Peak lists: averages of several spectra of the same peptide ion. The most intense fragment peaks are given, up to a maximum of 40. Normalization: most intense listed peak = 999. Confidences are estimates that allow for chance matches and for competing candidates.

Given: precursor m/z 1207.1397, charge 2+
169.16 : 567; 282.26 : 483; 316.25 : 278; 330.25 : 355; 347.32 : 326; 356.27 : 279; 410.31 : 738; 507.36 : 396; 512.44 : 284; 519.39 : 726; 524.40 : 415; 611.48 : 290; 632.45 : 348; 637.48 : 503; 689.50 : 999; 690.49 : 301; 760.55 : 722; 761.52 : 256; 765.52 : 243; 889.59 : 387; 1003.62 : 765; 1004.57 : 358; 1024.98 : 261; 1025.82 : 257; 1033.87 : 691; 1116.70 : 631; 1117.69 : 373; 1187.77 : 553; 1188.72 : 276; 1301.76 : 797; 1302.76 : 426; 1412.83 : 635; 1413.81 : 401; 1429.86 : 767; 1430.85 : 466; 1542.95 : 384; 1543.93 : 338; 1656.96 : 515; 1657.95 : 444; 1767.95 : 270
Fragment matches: {"b3-H2O+": 330.25, "y3+": 347.32, "y5+": 519.39, "b6-H2O+": 611.48, "y6+": 632.45, "y7+": 689.50, "y7+ iso1": 690.49, "y8+": 760.55, "y8+ iso1": 761.52, "y9+": 889.59, "y10+": 1003.62, "y10+ iso1": 1004.57, "y20++": 1033.87, "y11+": 1116.70, "y11+ iso1": 1117.69, "y12+": 1187.77, "y12+ iso1": 1188.72, "y13+": 1301.76, "y13+ iso1": 1302.76, "y14+": 1429.86, "y14+ iso1": 1430.85, "y15+": 1542.95, "y15+ iso1": 1543.93, "y16+": 1656.96, "y16+ iso1": 1657.95, "y17-NH3+": 1767.95}
Putative peptide: VTFPALQNIQNALNEAGLGDTVK
ID confidence: confident, 99%
Mods: none | Theoretical neutral mass: 2412.2649 Da | Bond coverage: 14 of 22 | Order not fixed by the main ion series: V1-F3, P4-Q7, G19-D20, T21-K23

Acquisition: Organism: Zea mays. Fragmentation mode: HCD. Low-resolution MS/MS; allow 0.5 m/z on fragment masses.